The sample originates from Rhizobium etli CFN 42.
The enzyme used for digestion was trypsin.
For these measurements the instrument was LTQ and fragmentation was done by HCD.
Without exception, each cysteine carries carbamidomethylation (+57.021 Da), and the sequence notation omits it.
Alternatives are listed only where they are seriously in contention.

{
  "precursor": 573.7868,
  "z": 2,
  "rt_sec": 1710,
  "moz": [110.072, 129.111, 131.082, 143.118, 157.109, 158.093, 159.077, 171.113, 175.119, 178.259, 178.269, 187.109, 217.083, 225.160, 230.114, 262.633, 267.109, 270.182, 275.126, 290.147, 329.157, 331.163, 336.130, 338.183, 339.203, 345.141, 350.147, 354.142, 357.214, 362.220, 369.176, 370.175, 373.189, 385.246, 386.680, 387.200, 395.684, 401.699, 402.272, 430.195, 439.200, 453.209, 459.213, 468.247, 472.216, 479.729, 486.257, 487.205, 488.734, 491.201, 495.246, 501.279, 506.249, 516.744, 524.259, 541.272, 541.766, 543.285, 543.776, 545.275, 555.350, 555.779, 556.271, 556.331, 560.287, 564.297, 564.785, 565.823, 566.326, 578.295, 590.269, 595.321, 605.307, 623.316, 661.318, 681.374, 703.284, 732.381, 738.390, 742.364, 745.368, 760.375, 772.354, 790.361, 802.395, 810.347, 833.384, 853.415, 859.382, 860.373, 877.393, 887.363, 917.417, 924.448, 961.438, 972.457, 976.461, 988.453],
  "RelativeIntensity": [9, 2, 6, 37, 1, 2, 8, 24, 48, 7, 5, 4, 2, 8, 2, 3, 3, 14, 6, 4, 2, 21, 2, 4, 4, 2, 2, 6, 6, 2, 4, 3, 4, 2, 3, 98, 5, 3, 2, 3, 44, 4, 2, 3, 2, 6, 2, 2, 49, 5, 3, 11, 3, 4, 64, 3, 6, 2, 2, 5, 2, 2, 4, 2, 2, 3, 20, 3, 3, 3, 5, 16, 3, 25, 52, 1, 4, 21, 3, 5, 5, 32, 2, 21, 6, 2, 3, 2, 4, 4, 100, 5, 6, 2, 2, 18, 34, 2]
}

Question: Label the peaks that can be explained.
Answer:
| m/z | ion |
|---|---|
| 175.119 | y1 |
| 290.147 | y2 |
| 387.200 | y3 |
| 524.259 | y4 |
| 661.318 | y5 |
| 331.163 | y5^2 |
| 790.361 | y6 |
| 395.684 | y6^2 |
| 877.393 | y7 |
| 439.200 | y7^2 |
| 976.461 | y8 |
| 488.734 | y8^2 |
| 545.275 | y9^2 |
| 171.113 | b2 |
| 270.182 | b3 |
| 357.214 | b4 |
| 486.257 | b5 |
| 623.316 | b6 |
| 760.375 | b7 |
| 972.457 | b9 |
| 157.109 | y1-H2O |
| 158.093 | y1-NH3 |
| 370.175 | y3-NH3 |
| 506.249 | y4-H2O |
| 772.354 | y6-H2O |
| 386.680 | y6-H2O^2 |
| 859.382 | y7-H2O |
| 860.373 | y7-NH3 |
| 430.195 | y7-H2O^2 |
| 479.729 | y8-H2O^2 |
| 339.203 | b4-H2O |
| 468.247 | b5-H2O |
| 605.307 | b6-H2O |
| 742.364 | b7-H2O |
| 143.118 | a2 |
| 595.321 | a6 |
| 732.381 | a7 |
| 564.785 | prec-H2O^2 |
| 187.109 | internal-VS |
| 217.083 | internal-SE |
| 267.109 | internal-EH |
| 275.126 | internal-HH |
| 336.130 | internal-SEH-H2O |
| 350.147 | internal-HPD |
| 354.142 | internal-SEH |
| 453.209 | internal-VSEH |
| 487.205 | internal-HHPD |
| 491.201 | internal-SEHH |
| 110.072 | imm(H) |

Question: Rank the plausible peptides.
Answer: GLVSEHHPDR
Match probability: 99%